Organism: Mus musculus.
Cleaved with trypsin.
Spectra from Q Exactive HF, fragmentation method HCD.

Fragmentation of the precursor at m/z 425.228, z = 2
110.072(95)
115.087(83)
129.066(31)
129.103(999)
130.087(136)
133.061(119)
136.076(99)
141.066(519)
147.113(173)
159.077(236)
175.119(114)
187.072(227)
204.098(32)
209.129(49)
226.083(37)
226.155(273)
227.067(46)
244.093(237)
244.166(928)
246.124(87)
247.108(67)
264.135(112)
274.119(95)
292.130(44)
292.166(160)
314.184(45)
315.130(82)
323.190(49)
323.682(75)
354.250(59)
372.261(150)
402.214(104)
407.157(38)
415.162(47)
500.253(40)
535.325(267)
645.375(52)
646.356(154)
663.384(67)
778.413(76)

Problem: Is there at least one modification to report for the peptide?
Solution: Negative.

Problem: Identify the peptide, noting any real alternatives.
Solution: {"ADQYKPK": "firm, 99%"}

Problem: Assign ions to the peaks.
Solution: {"129.103": "y1-H2O", "130.087": "y1-NH3", "136.076": "imm. Y", "147.113": "y1", "159.077": "a2", "187.072": "b2", "226.155": "y2-H2O", "244.093": "internal-DQ", "244.166": "y2", "264.135": "internal-QY-CO", "292.130": "internal-QY", "292.166": "internal-YK", "315.130": "b3", "323.682": "y5-NH3^2", "354.250": "y3-H2O", "372.261": "y3", "407.157": "internal-DQY", "535.325": "y4", "646.356": "y5-NH3", "663.384": "y5", "778.413": "y6"}

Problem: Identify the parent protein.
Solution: Fatty acid synthase (Fasn, P19096), residues 2423 to 2429.

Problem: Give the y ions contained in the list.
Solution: y1, y2, y3, y4, y5 and y6.

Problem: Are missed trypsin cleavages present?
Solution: The peptide contains none.